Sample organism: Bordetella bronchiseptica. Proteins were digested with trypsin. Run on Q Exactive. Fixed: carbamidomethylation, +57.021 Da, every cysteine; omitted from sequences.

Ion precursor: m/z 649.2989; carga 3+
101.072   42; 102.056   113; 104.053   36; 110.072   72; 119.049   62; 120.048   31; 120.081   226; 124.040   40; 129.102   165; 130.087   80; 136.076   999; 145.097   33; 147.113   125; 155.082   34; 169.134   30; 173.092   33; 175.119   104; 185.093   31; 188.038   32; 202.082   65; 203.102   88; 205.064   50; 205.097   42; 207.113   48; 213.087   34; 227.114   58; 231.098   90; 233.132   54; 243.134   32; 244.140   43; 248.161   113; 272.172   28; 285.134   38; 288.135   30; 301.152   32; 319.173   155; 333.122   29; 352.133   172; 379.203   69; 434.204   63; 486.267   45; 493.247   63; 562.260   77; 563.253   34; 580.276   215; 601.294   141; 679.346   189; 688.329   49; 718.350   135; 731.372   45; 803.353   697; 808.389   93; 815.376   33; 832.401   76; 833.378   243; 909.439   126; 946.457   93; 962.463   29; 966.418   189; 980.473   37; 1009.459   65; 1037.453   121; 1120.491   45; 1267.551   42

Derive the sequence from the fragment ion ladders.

In neutral form, the 3+ precursor at m/z 649.2989 has a mass of 1944.875 Da.

The y ions, taken from the C-terminus, build up from water plus a proton (19.018):
y1 147.113: +128.095 = K
y2 248.161: +101.048 = T
y3 379.203: +131.042 = M
y4 493.247: +114.044 = N
y5 580.276: +87.029 = S
y6 679.346: +99.070 = V
y7 808.389: +129.043 = E
y8 909.439: +101.050 = T
y9 980.473: +71.034 = A
From the last y ion to the intact peptide (MH+): 965.41 = a gap, not read here

b ions, from the N-terminus, starting at a proton (1.007):
b2 244.140: +243.133 = a gap that could be D + K, or R + S
b4 486.267: +242.127 = a gap that could be E + L/I, or K + N
b5 601.294: +115.027 = D
b6 688.329: +87.035 = S
b7 803.353: +115.024 = D
b8 966.418: +163.065 = Y
b9 1037.453: +71.035 = A
b11 1267.551: +230.098 = a gap that could be E + T, or M + V

The steps fix [gap 243.133][gap 242.127]DSDYATEVSNMTK, where a mass stands for residues that they leave open.

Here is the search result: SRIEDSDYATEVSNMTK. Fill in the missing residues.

Gap 243.133 -> SR (243.133)
Gap 242.127 -> IE (242.127)
Total: 1944.873 Da calculated, 1944.875 Da from the precursor.

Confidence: 99%
What each peak is: y1 +K at 147.113 | y2 +T at 248.161 | y3 +M at 379.203 | y4 +N at 493.247 | y5 +S at 580.276 | y6 +V at 679.346 | y7 +E at 808.389 | y8 +T at 909.439 | y9 +A at 980.473 | b2 +SR at 244.140 | b4 +IE at 486.267 | b5 +D at 601.294 | b5++ at 301.152 | b6 +S at 688.329 | b7 +D at 803.353 | b8 +Y at 966.418 | b9 +A at 1037.453 | b11 +TE at 1267.551 | y1-H2O at 129.102 | y1-NH3 at 130.087 | y5-H2O at 562.260 | y5-NH3 at 563.253 | y9-H2O at 962.463 | b2-NH3 at 227.114 | b10-H2O at 1120.491 | a9 at 1009.459 | internal-AT-CO at 145.097 | internal-AT-H2O at 155.082 | internal-AT at 173.092 | internal-SN at 202.082 | internal-TE-CO at 203.102 | internal-TE-H2O at 213.087 | internal-TE at 231.098 | internal-IE at 243.134 | internal-SNM at 333.122 | imm. E at 102.056 | imm. M at 104.053 | imm. Y at 136.076